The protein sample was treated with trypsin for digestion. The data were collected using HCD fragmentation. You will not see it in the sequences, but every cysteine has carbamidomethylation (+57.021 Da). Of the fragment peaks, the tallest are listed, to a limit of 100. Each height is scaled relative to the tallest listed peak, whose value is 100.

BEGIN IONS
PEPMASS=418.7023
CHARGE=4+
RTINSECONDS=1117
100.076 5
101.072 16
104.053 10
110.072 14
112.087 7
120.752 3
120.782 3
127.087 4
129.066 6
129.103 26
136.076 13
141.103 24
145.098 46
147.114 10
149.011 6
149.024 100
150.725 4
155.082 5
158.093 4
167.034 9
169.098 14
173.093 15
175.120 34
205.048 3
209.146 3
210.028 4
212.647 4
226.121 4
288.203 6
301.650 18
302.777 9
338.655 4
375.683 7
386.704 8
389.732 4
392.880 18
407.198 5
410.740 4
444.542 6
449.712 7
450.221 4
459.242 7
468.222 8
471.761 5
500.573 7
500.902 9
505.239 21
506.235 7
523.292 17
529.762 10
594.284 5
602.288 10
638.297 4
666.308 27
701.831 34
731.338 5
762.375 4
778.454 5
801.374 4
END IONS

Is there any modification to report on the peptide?
Negative.

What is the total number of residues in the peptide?
The peptide has 16 residues.

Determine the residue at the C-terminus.
Arginine (R).

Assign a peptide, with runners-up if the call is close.
* TAPAGSEYRHPGASDR (confidence 99%)

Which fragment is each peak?
AG-CO internal	101.072
immonium H	110.072
immonium R-NH3	112.087
AG internal	129.066
immonium Y	136.076
AP-CO internal	141.103
a2	145.098
b2-H2O	155.082
y1-NH3	158.093
AP internal	169.098
b2	173.093
y1	175.120
PAG internal	226.121
y6^2	301.650
y14^4	375.683
y12^3	444.542
y13^3	468.222
y14^3	500.573
y5	505.239
y9^2	529.762
y10^2	594.284
y6	602.288
y12^2	666.308
y13^2	701.831